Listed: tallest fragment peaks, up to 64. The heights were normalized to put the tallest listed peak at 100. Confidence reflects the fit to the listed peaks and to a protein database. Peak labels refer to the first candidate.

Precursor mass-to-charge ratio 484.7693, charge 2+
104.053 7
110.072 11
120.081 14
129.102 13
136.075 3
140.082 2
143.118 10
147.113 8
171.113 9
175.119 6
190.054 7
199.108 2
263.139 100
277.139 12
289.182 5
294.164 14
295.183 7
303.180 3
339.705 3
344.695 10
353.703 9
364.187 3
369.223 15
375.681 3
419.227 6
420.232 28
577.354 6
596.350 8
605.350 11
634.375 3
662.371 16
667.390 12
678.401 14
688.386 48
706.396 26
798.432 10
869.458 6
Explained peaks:
| m/z | ion |
|---|---|
| 175.119 | y1 |
| 369.223 | y3 |
| 596.350 | y5 |
| 667.390 | y6 |
| 798.432 | y7 |
| 869.458 | y8 |
| 171.113 | b2 |
| 143.118 | a2 |
| 104.053 | immonium M |
Putative IDs:
1. VAMANLPPR (confident, 99%)
Mods: none; Intensity explained: 18%; Cleavages seen: 6 of 8; Protein match: Inner membrane complex protein 18 (BN1205_050520, A0A0F7UNW4); Location: 240-248; Measured neutral mass: 967.524 Da; Order not fixed by the main ion series: N5-L6

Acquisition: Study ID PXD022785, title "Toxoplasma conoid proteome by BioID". Sample: Toxoplasma gondii RH. Recorded for this sample: strain: RH Δku80 TATi; material: tachyzoites; treatment: biotin; dose: 150 µM; time: 24 h; medium: ED1 medium in human foreskin fibroblasts; extract: streptavidin pulldown. Protease used: trypsin. The peptides were measured on Q Exactive.